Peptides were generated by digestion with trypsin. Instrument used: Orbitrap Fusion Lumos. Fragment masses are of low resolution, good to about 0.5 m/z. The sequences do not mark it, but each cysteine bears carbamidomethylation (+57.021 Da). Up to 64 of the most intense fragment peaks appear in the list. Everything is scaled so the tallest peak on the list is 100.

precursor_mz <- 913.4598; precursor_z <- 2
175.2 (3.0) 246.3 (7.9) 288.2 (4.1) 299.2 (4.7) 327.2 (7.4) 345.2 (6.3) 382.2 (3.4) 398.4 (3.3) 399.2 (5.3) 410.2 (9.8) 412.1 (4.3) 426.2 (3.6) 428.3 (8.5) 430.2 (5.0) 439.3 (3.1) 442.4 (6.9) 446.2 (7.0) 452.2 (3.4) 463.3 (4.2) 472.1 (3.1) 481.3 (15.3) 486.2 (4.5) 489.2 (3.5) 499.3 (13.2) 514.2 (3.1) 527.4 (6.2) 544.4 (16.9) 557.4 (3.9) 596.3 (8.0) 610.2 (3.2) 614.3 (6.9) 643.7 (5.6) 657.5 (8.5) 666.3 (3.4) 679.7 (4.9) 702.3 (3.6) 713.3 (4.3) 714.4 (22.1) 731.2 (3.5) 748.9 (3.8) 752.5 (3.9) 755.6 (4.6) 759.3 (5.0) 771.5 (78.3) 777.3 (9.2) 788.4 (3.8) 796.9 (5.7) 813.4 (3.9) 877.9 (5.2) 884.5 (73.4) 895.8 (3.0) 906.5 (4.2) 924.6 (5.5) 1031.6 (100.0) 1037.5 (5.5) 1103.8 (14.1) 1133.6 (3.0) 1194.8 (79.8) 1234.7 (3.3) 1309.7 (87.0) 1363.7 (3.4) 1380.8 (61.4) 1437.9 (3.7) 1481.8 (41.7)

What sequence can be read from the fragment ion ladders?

The precursor ion at m/z 913.4598 carries charge 2+, so its neutral mass is 1824.905 Da.

Starting from water plus a proton (19.018), the y series reads from the C-terminus:
y1 175.2: +156.2 = R
y2 246.3: +71.1 = A
y4 430.2: +183.9 = a gap, perhaps A + L/I, or P + S
y5 544.4: +114.2 = N
y6 657.5: +113.1 = L/I
y7 714.4: +56.9 = G
y8 771.5: +57.1 = G
y9 884.5: +113.0 = L/I
y10 1031.6: +147.1 = F
y11 1194.8: +163.2 = Y
y12 1309.7: +114.9 = D
y13 1380.8: +71.1 = A
y14 1481.8: +101.0 = T
Last y ion to whole peptide (MH+): 344.1 = an unread stretch

The b series is read from the N-terminus and starts from a proton (1.007):
b? 345.2: +344.2 = an unread stretch
b? 446.2: +101.0 = T

What the steps support is <344.2>TADYFLGGLN<183.9>AR; they leave the rest open. L is written for L/I.

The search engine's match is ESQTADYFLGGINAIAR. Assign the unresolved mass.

344.2 Da is ESQ, whose residues add up to 344.133.
183.9 Da is AI, whose residues add up to 184.121.
Calculated mass 1824.901 Da; observed 1824.905 Da.

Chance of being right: 99%
Peak assignments:
* 1031.6 = y10
* 1309.7 = y12
* 1194.8 = y11
* 771.5 = y8
* 884.5 = y9
* 1380.8 = y13
* 1481.8 = y14
* 714.4 = y7
* 544.4 = y5
* 499.3 = b5-18
* 777.3 = b7-18
* 428.3 = b4-18
* 657.5 = y6
* 246.3 = y2
* 327.2 = b3-18
* 446.2 = b4
* 614.3 = b6-18
* 345.2 = b3
* 527.4 = y5-17
* 1037.5 = b9-18
* 430.2 = y4
* 489.2 = a5
* 1363.7 = y13-17
* 175.2 = y1